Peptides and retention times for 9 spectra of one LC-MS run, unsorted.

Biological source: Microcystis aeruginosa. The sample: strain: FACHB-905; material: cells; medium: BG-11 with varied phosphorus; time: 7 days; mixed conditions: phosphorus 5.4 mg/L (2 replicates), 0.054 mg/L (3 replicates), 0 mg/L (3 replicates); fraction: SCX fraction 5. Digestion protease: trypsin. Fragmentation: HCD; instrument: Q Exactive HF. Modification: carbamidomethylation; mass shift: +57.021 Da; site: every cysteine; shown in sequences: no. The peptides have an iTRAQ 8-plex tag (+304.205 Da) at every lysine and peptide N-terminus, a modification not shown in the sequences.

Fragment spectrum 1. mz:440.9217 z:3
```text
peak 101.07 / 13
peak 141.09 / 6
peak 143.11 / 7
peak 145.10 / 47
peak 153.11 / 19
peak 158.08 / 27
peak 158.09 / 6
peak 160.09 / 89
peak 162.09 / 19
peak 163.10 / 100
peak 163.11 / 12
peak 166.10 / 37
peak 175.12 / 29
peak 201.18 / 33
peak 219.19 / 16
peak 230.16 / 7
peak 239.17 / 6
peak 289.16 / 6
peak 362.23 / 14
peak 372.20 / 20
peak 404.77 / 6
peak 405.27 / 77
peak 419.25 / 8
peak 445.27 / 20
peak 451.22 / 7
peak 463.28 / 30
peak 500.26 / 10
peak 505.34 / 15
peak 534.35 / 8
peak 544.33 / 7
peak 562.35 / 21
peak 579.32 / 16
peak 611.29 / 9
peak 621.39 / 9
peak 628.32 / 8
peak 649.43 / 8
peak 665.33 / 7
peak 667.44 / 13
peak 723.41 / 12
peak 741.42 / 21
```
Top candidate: GTVLQQTNR
Match probability: 99%
Lower-ranked matches: none
Annotation: 101.07 (immonium Q), 158.09 (y1-NH3), 175.12 (y1), 289.16 (y2), 362.23 (b1), 372.20 (y3-H2O), 445.27 (b2-H2O), 463.28 (b2), 500.26 (y4-H2O), 534.35 (a3), 544.33 (b3-H2O), 562.35 (b3), 628.32 (y5-H2O)
Eluted at 13.3 min

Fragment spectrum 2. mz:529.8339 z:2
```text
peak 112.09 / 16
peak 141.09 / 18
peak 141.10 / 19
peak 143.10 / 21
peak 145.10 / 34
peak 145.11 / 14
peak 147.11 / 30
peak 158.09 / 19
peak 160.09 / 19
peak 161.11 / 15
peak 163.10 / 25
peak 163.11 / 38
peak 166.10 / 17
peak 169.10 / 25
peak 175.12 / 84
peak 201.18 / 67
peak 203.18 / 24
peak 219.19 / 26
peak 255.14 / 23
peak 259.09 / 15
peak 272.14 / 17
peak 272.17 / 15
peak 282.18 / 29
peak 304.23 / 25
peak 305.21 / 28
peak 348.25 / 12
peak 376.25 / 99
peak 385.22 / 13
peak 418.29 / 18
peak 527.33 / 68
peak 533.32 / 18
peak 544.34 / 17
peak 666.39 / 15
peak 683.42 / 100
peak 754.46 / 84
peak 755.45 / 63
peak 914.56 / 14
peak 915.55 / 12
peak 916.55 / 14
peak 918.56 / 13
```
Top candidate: APALLNR
Match probability: 85%
Lower-ranked matches: another sequence or form, probability 15%
Annotation: 112.09 (immonium R-NH3), 158.09 (y1-NH3), 175.12 (y1), 272.14 (y2-NH3), 282.18 (int(PAL)), 348.25 (a1), 376.25 (b1), 385.22 (y3-NH3), 544.34 (b3), 666.39 (y6-NH3), 683.42 (y6)
Eluted at 20.7 min

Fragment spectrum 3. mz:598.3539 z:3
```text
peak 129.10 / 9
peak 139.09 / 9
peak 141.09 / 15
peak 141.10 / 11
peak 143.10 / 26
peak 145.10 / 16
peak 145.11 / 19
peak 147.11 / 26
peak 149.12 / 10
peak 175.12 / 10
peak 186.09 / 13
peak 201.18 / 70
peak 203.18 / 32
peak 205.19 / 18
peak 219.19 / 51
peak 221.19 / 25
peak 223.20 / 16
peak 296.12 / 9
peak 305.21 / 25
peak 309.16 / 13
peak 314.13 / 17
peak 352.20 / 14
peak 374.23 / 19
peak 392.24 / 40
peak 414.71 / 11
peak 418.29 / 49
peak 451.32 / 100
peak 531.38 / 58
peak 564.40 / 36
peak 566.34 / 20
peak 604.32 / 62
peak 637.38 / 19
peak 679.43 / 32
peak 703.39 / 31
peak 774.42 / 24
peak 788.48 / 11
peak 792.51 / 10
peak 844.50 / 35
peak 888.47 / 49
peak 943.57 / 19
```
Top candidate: SPDVANLIDLK
Match probability: 90%
Lower-ranked matches: none
Annotation: 305.21 (tag ion), 392.24 (b1), 451.32 (y1), 564.40 (y2), 604.32 (b3), 679.43 (y3), 703.39 (b4), 774.42 (b5), 792.51 (y4), 888.47 (b6)
Eluted at 34.5 min

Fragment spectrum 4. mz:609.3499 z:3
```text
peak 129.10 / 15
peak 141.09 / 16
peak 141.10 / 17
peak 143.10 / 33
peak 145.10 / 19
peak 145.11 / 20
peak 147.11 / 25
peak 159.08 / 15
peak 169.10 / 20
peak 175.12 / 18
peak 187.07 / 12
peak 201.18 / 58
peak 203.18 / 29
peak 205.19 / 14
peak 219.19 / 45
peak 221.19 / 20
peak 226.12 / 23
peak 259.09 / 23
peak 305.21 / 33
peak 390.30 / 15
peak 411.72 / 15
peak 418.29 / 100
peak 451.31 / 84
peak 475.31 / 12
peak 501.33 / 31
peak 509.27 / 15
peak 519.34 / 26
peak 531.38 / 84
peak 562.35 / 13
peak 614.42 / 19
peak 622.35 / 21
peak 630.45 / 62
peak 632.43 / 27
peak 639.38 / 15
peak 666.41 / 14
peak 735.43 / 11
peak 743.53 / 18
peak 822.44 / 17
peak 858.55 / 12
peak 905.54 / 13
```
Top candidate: GM[+15.9949]LILGVPGCGK
Match probability: 99%
Lower-ranked matches: none
Annotation: 411.72 (y5^2), 451.31 (y1), 509.27 (b2), 622.35 (b3), 735.43 (b4), 822.44 (y5), 905.54 (b6)
Eluted at 27.4 min

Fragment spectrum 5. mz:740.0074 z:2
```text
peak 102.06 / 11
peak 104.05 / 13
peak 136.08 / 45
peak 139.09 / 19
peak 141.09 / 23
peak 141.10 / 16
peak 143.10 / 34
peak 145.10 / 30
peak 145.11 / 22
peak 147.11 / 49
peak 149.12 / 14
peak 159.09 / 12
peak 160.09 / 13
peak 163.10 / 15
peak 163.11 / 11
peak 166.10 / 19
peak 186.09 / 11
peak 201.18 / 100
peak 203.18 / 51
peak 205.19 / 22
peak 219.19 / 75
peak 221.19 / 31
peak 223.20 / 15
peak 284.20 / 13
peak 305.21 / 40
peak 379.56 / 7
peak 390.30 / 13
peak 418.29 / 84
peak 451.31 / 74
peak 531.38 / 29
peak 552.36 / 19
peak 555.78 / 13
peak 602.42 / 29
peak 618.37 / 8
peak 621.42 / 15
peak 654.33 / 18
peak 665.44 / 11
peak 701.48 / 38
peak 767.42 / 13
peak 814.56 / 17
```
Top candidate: LLAVLLTK
Match probability: 99%
Lower-ranked matches: none
Annotation: 284.20 (int(LAV)), 305.21 (tag ion), 390.30 (a1), 418.29 (b1), 451.31 (y1), 531.38 (b2), 552.36 (y2), 602.42 (b3), 665.44 (y3), 701.48 (b4), 814.56 (b5)
Eluted at 48.6 min

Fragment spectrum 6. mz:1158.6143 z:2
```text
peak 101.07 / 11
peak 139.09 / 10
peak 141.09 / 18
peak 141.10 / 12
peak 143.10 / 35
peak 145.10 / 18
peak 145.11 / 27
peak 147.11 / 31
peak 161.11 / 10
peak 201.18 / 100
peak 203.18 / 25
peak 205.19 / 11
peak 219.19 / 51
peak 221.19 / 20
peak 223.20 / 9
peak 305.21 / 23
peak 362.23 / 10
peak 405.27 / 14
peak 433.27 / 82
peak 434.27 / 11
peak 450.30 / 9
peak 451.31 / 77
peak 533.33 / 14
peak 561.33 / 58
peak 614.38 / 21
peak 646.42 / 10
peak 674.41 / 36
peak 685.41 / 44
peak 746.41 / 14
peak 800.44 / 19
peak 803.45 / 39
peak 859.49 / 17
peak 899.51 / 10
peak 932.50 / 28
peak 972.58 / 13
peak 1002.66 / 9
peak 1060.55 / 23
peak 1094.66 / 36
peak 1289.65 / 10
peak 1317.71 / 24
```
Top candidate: QQLEEQTQQVDAYK
Match probability: 99%
Lower-ranked matches: none
Annotation: 101.07 (immonium Q), 305.21 (tag ion), 405.27 (a1), 433.27 (b1), 451.31 (y1), 533.33 (a2), 561.33 (b2), 614.38 (y2), 646.42 (a3), 674.41 (b3), 685.41 (y3), 800.44 (y4), 803.45 (b4), 899.51 (y5), 932.50 (b5), 1060.55 (b6), 1289.65 (b8)
Eluted at 23.8 min

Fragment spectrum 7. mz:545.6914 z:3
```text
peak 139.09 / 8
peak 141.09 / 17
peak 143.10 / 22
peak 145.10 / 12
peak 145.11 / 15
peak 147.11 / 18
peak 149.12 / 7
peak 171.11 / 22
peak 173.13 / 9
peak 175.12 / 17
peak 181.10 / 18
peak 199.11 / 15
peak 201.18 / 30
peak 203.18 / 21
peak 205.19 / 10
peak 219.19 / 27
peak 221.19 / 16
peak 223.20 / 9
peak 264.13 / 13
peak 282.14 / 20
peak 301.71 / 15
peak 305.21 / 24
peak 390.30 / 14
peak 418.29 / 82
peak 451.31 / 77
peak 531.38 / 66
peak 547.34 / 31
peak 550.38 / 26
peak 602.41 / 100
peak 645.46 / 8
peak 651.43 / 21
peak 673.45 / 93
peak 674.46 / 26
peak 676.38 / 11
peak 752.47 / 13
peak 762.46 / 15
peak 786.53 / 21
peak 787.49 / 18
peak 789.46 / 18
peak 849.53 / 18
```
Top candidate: LLAALPTTVK
Match probability: 99%
Lower-ranked matches: none
Annotation: 171.11 (int(PT-CO)), 181.10 (int(PT-H2O)), 199.11 (int(PT)), 305.21 (tag ion), 390.30 (a1), 418.29 (b1), 451.31 (y1), 531.38 (b2), 550.38 (y2), 602.41 (b3), 645.46 (a4), 651.43 (y3), 673.45 (b4), 752.47 (y4), 786.53 (b5), 849.53 (y5)
Eluted at 36.4 min

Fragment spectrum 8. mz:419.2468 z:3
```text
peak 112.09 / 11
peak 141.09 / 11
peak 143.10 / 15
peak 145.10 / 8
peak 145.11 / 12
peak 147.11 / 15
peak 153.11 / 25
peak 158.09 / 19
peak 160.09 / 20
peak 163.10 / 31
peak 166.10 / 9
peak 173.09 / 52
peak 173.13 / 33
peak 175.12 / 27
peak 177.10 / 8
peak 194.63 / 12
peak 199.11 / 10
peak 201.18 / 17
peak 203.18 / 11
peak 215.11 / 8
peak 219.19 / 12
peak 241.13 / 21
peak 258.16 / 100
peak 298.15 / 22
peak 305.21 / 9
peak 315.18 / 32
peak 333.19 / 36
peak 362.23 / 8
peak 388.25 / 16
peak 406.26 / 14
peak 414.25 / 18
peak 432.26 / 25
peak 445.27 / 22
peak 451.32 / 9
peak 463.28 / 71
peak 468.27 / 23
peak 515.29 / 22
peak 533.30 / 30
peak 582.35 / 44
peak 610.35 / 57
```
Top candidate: TGFLTVGTR
Match probability: 99%
Lower-ranked matches: none
Annotation: 112.09 (immonium R-NH3), 158.09 (y1-NH3), 175.12 (y1), 258.16 (y2-H2O), 315.18 (y3-H2O), 333.19 (y3), 406.26 (b1), 414.25 (y4-H2O), 432.26 (y4), 445.27 (b2-H2O), 463.28 (b2), 515.29 (y5-H2O), 533.30 (y5), 582.35 (a3), 610.35 (b3)
Eluted at 21.4 min

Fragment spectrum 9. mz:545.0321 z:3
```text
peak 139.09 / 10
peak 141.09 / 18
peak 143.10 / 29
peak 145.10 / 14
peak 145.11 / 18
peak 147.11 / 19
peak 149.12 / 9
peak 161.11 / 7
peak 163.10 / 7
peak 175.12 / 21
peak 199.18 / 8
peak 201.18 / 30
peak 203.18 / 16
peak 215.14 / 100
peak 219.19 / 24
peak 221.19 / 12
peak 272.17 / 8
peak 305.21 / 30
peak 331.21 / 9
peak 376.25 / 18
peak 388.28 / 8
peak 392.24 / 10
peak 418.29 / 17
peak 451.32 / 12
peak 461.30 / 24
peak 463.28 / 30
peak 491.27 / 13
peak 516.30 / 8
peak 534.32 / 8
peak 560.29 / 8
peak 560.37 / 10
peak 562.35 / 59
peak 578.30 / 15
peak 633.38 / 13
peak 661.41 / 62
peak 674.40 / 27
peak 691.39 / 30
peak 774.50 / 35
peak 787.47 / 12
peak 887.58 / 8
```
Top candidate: SAVVLIVKPV
Match probability: 99%
Lower-ranked matches: none
Annotation: 215.14 (y2), 305.21 (tag ion), 392.24 (b1), 463.28 (b2), 562.35 (b3), 661.41 (b4), 774.50 (b5), 887.58 (b6)
Eluted at 31.2 min